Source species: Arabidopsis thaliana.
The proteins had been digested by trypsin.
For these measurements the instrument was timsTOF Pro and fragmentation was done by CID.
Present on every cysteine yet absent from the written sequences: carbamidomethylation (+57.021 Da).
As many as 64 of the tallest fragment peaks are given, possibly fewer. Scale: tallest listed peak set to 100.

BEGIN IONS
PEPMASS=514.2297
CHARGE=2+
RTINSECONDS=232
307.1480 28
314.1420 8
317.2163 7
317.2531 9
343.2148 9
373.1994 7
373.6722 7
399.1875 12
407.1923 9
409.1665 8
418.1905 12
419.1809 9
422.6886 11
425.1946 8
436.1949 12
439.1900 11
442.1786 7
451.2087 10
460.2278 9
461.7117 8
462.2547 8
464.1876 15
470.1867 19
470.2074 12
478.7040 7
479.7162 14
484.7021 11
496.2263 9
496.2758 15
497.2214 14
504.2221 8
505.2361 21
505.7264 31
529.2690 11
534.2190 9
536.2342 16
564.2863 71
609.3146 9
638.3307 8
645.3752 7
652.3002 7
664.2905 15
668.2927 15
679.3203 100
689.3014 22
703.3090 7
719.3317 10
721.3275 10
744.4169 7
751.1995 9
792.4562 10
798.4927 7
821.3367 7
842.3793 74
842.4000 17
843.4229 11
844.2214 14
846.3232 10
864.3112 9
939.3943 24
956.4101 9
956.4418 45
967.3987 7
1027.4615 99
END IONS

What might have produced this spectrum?
ANYDKECK
Reliability: very high, 99%

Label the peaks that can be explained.
m/z 307.15: y2
m/z 436.19: y3
m/z 464.19: b4
m/z 470.21: y7-NH3^2
m/z 478.70: y7^2
m/z 505.24: prec-H2O^2
m/z 505.73: prec-NH3^2
m/z 564.29: y4
m/z 679.32: y5
m/z 703.31: b6-H2O
m/z 721.33: b6
m/z 842.38: y6
m/z 864.31: b7-NH3
m/z 939.39: y7-NH3
m/z 956.41: y7
m/z 1027.46: prec

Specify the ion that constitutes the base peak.
m/z 679.3203 is labelled y5, which refers to the last 5 residues (DKECK), charge 1+.